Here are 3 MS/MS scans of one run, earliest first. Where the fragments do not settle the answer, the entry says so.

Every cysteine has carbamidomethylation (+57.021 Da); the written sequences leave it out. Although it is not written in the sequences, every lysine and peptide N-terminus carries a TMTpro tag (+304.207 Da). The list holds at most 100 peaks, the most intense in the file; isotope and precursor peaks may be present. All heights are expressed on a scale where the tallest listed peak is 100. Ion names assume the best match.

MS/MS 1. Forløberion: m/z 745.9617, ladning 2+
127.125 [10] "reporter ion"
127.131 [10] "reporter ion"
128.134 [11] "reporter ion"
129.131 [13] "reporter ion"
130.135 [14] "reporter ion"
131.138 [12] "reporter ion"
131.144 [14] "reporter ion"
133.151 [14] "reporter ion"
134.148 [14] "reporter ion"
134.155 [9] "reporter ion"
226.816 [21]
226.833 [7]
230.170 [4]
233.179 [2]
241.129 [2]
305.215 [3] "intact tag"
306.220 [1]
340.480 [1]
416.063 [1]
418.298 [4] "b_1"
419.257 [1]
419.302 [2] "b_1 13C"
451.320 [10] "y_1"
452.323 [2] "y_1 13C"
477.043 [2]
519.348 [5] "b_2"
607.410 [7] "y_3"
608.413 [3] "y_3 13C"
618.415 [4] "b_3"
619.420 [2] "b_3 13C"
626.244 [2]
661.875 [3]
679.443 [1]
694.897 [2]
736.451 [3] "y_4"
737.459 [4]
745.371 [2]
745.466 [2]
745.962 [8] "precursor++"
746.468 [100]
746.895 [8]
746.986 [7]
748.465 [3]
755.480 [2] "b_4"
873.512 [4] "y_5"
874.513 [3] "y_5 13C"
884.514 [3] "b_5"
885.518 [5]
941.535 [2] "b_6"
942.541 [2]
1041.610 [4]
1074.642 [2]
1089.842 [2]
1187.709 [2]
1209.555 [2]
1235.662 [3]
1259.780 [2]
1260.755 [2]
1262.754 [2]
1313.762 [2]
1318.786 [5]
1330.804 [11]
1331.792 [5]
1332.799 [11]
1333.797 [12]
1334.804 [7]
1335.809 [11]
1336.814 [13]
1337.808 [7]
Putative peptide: LTVHEGVK
Estimated confidence: high
Cleavages seen: 7 of 7
Residues the ladder does not order: none

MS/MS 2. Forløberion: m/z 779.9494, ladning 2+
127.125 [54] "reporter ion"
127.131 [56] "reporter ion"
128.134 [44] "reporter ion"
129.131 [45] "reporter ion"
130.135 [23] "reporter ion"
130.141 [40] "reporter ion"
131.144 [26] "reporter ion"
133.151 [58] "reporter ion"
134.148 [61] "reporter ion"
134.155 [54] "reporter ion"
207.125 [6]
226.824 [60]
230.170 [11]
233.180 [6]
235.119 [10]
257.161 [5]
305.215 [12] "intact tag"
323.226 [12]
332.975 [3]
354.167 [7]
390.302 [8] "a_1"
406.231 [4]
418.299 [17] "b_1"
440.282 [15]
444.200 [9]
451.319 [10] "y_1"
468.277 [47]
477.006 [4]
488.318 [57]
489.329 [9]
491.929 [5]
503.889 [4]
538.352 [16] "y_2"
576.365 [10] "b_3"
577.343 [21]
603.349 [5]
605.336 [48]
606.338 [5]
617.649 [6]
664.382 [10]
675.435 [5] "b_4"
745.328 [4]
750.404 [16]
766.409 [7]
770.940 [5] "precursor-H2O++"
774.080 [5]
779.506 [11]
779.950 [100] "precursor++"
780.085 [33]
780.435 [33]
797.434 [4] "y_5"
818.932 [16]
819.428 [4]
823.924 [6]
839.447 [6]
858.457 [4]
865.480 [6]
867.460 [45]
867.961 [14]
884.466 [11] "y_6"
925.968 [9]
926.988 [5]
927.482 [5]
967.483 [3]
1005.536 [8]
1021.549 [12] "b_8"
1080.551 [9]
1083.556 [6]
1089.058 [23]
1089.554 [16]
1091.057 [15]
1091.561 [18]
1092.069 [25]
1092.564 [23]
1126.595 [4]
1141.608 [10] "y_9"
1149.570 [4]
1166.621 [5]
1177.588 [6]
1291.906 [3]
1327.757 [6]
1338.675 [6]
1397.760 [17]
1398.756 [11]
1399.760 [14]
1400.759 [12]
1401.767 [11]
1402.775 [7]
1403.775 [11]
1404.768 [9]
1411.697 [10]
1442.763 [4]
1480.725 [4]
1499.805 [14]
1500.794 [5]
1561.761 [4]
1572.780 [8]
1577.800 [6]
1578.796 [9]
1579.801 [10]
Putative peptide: IASVSSGDSK
Estimated confidence: fairly high
Cleavages seen: 6 of 9
Residues the ladder does not order: A2-S3, S6-D8

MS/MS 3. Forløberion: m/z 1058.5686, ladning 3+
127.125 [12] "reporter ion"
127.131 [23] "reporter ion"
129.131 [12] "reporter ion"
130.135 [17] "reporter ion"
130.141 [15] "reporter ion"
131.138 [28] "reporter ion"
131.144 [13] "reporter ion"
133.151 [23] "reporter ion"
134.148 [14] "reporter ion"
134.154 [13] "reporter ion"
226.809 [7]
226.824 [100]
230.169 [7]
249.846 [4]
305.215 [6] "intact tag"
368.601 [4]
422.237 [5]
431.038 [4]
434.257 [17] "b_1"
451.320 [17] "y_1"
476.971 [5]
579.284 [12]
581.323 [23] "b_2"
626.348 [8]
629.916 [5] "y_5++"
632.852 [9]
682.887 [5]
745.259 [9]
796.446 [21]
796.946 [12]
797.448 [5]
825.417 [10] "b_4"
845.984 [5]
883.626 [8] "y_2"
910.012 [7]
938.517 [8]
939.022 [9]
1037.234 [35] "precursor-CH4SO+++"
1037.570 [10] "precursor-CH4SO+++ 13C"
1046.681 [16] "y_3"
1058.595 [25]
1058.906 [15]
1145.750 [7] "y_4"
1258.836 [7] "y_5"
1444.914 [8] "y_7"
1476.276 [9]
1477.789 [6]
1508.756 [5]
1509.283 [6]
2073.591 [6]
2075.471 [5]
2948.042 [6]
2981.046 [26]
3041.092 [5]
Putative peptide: EFPM(ox)FNASIDDAAGEIVYKK
Estimated confidence: low
Alternatives: EFPM(ox)FNASIDDAAGELVYKK (very low)

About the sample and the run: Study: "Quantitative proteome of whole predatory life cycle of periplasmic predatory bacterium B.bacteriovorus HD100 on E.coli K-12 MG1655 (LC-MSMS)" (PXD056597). Material from Bdellovibrio bacteriovorus HD100 was analysed. The sample: strain: HD100 and K-12 MG1655; material: cell pellet; genotype: wild type; medium: Ca/HEPES buffer. Digested with trypsin. The instrument was Orbitrap Fusion Lumos.